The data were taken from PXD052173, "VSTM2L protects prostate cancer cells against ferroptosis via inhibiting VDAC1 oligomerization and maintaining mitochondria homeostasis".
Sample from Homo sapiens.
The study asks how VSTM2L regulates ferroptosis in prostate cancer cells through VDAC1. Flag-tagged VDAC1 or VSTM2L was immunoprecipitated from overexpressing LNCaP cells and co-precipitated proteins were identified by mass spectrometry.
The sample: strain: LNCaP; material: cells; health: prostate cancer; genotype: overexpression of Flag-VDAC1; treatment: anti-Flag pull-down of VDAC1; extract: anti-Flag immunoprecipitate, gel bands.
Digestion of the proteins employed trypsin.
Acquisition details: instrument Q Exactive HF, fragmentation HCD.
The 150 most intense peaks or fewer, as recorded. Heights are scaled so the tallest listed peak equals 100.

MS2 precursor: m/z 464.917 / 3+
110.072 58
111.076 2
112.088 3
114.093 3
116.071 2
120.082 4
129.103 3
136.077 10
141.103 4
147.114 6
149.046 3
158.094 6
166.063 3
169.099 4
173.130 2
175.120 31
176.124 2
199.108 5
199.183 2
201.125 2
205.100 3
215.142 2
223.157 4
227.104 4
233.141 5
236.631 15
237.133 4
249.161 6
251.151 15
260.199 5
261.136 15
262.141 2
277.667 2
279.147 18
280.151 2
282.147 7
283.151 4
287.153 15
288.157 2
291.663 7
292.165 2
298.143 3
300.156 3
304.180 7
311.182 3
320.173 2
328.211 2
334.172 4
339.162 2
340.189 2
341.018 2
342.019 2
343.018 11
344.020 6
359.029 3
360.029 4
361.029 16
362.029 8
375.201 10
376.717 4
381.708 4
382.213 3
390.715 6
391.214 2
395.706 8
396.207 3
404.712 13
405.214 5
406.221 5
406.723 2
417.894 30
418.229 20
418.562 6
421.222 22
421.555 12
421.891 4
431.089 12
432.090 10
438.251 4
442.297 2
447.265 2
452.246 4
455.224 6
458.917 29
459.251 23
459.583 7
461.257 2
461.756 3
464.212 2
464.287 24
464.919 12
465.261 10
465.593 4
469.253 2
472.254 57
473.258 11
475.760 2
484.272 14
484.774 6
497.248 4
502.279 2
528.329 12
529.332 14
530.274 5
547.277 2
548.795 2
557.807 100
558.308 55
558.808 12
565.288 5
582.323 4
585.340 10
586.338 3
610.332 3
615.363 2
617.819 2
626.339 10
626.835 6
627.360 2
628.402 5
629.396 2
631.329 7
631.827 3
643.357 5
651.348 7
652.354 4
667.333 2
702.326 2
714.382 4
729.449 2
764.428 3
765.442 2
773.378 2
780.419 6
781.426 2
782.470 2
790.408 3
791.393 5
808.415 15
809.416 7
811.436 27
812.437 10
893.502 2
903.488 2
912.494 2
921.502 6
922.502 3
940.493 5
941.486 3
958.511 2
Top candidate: (+27.99)-IHFRPELPAER, 0.90
Chemical formula: C63H97N19O17; Theoretical neutral mass: 1391.7310 Da; Matched intensity: 67%; Bonds covered: 9 of 10; Neutral mass: 1391.729 Da
Assignments: 110.072 is imm H, 111.076 is imm H isotope, 112.088 is imm R-NH3, 114.093 is a1, 120.082 is imm F, 141.103 is internal-PA-CO, 158.094 is y1-NH3, 169.099 is internal-PA, 175.120 is y1, 176.124 is y1 isotope, 199.108 is internal-PE-CO, 227.104 is internal-PE, 236.631 is y4²⁺, 237.133 is y4²⁺ isotope, 251.151 is a2, 261.136 is b2-H2O, 262.141 is b2-H2O isotope, 279.147 is b2, 280.151 is b2 isotope, 291.663 is b4²⁺, 292.165 is b4²⁺ isotope, 298.143 is internal-PAE, 304.180 is internal-FR, 340.189 is b5²⁺, 375.201 is y3, 395.706 is b6-H2O²⁺, 396.207 is b6-H2O²⁺ isotope, 404.712 is b6²⁺, 405.214 is b6²⁺ isotope, 406.221 is y7²⁺, 406.723 is y7²⁺ isotope, 417.894 is y10³⁺, 418.229 is y10³⁺ isotope, 418.562 is y10³⁺ 2nd isotope, 452.246 is b7-H2O²⁺, 455.224 is y4-NH3, 458.917 is p-H2O³⁺, 459.251 is p-H2O³⁺ isotope, 459.583 is p-H2O³⁺ 2nd isotope, 461.257 is b7²⁺, 461.756 is b7²⁺ isotope, 464.919 is p³⁺, 472.254 is y4, 473.258 is y4 isotope, 475.760 is y8-NH3²⁺, 484.272 is y8²⁺, 484.774 is y8²⁺ isotope, 530.274 is internal-FRPE, 557.807 is y9²⁺, 558.308 is y9²⁺ isotope, 558.808 is y9²⁺ 2nd isotope, 565.288 is b4-NH3, 582.323 is b4, 585.340 is y5, 586.338 is y5 isotope, 617.819 is y10-NH3²⁺, 626.339 is y10²⁺, 626.835 is y10²⁺ isotope, 714.382 is y6, 780.419 is a6, 781.426 is a6 isotope, 790.408 is b6-H2O, 791.393 is b6-NH3, 808.415 is b6, 809.416 is b6 isotope, 811.436 is y7, 812.437 is y7 isotope, 893.502 is a7, 903.488 is b7-H2O, 921.502 is b7, 922.502 is b7 isotope